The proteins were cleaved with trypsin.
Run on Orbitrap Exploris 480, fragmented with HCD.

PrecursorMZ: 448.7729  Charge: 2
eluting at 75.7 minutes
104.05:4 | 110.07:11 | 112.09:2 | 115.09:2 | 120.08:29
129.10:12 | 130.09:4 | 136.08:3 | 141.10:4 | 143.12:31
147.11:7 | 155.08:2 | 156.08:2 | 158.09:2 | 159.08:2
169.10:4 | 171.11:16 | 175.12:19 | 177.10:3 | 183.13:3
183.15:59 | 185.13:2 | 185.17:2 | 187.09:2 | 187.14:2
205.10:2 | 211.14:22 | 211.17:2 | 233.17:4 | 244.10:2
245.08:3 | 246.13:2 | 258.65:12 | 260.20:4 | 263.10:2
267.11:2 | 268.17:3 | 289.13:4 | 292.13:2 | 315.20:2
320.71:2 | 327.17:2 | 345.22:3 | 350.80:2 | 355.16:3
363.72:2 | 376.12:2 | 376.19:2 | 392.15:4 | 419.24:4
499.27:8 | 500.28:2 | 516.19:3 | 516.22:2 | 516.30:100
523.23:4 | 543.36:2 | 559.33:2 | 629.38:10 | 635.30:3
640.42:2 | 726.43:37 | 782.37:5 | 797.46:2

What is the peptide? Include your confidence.
VAPLPLMR
Estimated probability: 99%

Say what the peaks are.
M immonium (104.05); R-NH3 immonium (112.09); int(AP-CO) (141.10); a(2) (143.12); y(1)-NH3 (158.09); int(AP) (169.10); b(2) (171.11); y(1) (175.12); int(PL-CO) (183.15); int(PL) (211.14); y(4)(2+) (258.65); b(3) (268.17); y(2)-NH3 (289.13); y(5)(2+) (315.20); y(6)(2+) (363.72); y(3) (419.24); y(4)-NH3 (499.27); y(4) (516.30); y(5) (629.38); y(6) (726.43); y(7) (797.46)

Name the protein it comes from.
Molybdopterin molybdenumtransferase (moeA, Q1LKK6), residues 345 to 352.

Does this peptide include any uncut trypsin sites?
Count: 0.